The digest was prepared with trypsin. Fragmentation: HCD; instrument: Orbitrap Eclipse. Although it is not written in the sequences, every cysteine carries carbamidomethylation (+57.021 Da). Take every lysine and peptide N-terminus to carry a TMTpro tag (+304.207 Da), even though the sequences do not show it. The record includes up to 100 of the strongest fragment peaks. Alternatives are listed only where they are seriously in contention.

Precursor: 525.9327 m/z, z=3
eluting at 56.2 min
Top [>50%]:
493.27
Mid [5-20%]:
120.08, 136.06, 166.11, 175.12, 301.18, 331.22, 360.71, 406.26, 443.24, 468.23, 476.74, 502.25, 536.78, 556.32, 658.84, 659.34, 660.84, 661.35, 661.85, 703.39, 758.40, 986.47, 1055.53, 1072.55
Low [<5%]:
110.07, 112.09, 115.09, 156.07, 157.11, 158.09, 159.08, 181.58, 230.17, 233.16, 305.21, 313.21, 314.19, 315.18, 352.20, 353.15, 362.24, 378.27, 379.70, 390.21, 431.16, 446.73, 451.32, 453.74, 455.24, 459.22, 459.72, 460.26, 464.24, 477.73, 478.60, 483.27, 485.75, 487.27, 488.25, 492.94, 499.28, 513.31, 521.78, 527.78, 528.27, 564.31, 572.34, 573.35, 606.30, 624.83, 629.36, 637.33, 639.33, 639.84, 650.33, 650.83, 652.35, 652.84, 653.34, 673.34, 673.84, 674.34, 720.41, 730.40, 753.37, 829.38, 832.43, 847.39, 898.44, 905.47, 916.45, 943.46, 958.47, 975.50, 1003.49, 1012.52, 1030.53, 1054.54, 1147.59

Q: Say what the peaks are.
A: 175.12 [y(1) +R], 331.22 [y(2) +R], 166.11 [y(2)++], 460.26 [y(3) +E], 573.35 [y(4) +L], 720.41 [y(5) +F], 360.71 [y(5)++], 453.74 [y(7)++ +GE], 406.26 [b(1) +T], 157.11 [y(1)-H2O], 158.09 [y(1)-NH3], 313.21 [y(2)-H2O], 314.19 [y(2)-NH3], 443.24 [y(3)-NH3], 556.32 [y(4)-NH3], 703.39 [y(5)-NH3], 352.20 [y(5)-NH3++], 832.43 [y(6)-NH3], 975.50 [y(8)-H3PO4], 488.25 [y(8)-H3PO4++], 1072.55 [y(9)-H3PO4], 536.78 [y(9)-H3PO4++], 572.34 [b(3)-H3PO4], 629.36 [b(4)-H3PO4], 758.40 [b(5)-H3PO4], 905.47 [b(6)-H3PO4], 1147.59 [b(8)-H3PO4], 652.35 [b(9)-H3PO4++], 378.27 [a(1)], 493.27 [precursor-H3PO4+++], 112.09 [imm. R-NH3], 120.08 [imm. F], 305.21 [whole tag]

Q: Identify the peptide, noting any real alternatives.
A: TPS[Phospho]GEFLERR - 99%

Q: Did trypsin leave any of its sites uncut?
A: 1 altogether: after R9.

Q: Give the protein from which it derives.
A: FAS-associated factor 1 (Faf1, P54731), residues 579 to 588.

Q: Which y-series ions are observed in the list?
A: y1, y2, y3, y4, y5 and y7.